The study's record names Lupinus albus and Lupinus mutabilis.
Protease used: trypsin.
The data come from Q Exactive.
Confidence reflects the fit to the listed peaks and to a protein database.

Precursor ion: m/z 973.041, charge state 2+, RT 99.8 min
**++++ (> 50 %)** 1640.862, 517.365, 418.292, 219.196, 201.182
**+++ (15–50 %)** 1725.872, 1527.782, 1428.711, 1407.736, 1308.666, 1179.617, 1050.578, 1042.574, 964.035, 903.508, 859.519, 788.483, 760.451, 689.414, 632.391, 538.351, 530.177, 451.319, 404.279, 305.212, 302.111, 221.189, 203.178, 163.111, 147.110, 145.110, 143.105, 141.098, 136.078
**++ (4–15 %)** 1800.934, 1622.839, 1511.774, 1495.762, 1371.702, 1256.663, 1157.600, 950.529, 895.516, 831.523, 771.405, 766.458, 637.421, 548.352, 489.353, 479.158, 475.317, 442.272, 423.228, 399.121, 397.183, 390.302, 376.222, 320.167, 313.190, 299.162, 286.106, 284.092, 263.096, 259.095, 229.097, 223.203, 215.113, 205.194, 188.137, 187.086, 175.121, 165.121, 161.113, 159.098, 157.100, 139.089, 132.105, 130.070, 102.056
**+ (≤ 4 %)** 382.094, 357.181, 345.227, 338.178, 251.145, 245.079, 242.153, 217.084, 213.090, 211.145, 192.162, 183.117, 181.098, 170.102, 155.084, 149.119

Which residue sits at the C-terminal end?
That is lysine (K).

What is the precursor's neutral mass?
The calculation (m/z − 1.00728) × 2 returns 1944.067 Da.

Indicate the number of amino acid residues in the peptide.
It has 12 residues.

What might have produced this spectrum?
(+304.21)-LVGDVDFEEVSK(+304.21)
Estimated probability: 0.99
Other contenders: none in contention

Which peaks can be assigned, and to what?
102.056: immonium E | 305.212: tag ion | 390.302: a1 | 418.292: b1 | 451.319: y1 | 517.365: b2 | 538.351: y2 | 637.421: y3 | 689.414: b4 | 766.458: y4 | 788.483: b5 | 895.516: y5 | 903.508: b6 | 964.035: p-H2O++ | 1042.574: y6 | 1050.578: b7 | 1157.600: y7 | 1179.617: b8 | 1256.663: y8 | 1308.666: b9 | 1371.702: y9 | 1407.736: b10 | 1428.711: y10 | 1527.782: y11

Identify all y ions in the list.
y1, y2, y3, y4, y5, y6, y7, y8, y9, y10 and y11.

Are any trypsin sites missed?
There are none.

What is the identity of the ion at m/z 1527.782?
Assignment for m/z 1527.782: y11, i.e. the last 11 residues (VGDVDFEEVSK), charge 1+.

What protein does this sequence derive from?
Putative methylenetetrahydrofolate dehydrogenase (NADP(+)), Methenyltetrahydrofolate cyclohydrolase (Lalb_Chr15g0078591, A0A6A5PAW7, Lupinus albus), residues 247 to 258 (other genes whose proteins hold it: 1).